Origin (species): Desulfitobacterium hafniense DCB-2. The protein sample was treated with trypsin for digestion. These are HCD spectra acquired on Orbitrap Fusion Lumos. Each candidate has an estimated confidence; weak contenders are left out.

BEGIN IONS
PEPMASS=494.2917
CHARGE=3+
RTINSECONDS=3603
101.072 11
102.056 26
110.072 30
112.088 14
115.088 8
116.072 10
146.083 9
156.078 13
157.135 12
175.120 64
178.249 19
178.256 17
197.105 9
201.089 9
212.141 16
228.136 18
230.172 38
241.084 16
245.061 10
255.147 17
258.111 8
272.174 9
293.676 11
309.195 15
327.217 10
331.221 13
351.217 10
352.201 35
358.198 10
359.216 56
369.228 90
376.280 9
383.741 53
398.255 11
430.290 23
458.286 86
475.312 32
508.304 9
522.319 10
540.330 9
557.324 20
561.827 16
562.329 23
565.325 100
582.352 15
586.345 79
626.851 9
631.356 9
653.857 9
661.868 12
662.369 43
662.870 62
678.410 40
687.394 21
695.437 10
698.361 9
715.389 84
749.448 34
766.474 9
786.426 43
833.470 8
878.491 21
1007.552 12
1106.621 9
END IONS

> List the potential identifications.
(+229.16)-EVQEALGRPPR 99%

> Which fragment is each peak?
* 101.072 = Q immonium
* 102.056 = E immonium
* 112.088 = R-NH3 immonium
* 175.120 = y1
* 201.089 = internal EA
* 228.136 = internal VQ
* 230.172 = tag ion
* 255.147 = y2-NH3
* 258.111 = internal QE
* 272.174 = y2
* 327.217 = internal LGR
* 331.221 = a1
* 351.217 = y3-H2O
* 352.201 = y3-NH3
* 359.216 = b1
* 369.228 = y3
* 383.741 = y7^2
* 398.255 = internal ALGR
* 430.290 = a2
* 458.286 = b2
* 508.304 = y4-NH3
* 561.827 = y10^2
* 565.325 = y5-NH3
* 582.352 = y5
* 586.345 = b3
* 678.410 = y6-NH3
* 687.394 = a4
* 695.437 = y6
* 698.361 = b4-NH3
* 715.389 = b4
* 749.448 = y7-NH3
* 766.474 = y7
* 786.426 = b5
* 878.491 = y8-NH3

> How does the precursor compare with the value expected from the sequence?
Theoretical m/z = 494.2860, thus error = +11.6 ppm.

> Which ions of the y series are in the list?
y1, y2, y3, y5, y6, y7 and y10.